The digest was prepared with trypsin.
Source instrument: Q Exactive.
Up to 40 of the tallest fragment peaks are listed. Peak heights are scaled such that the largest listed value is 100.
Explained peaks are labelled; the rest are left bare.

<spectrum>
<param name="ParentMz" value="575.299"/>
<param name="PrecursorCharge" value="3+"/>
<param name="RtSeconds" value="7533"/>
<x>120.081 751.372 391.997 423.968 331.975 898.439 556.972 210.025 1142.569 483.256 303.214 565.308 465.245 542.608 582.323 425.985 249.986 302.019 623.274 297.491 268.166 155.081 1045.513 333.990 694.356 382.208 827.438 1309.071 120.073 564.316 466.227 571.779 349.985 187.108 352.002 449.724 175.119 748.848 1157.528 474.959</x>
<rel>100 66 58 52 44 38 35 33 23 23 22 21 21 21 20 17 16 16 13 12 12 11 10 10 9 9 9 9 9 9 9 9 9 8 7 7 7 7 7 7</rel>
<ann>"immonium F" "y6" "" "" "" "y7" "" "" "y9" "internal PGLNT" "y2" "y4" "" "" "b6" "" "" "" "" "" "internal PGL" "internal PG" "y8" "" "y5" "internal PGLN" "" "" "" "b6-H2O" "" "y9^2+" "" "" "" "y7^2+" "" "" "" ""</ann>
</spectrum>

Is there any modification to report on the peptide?
No, nothing to report.

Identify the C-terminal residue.
That is lysine (K).

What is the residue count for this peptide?
15 residues.

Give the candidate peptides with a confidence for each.
VPGLNTPFFGEFDRK (0.99)

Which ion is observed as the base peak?
m/z 120.081 is immonium F: the immonium ion of phenylalanine.

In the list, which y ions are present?
y2, y4, y5, y6, y7, y8 and y9.

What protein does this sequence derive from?
Enoyl-CoA hydratase/isomerase domain-containing protein (C3747_85g224, A0A2V2WJM7, Trypanosoma cruzi), residues 206 to 220 (not unique: other genes encoding it, 3).

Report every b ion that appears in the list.
b6.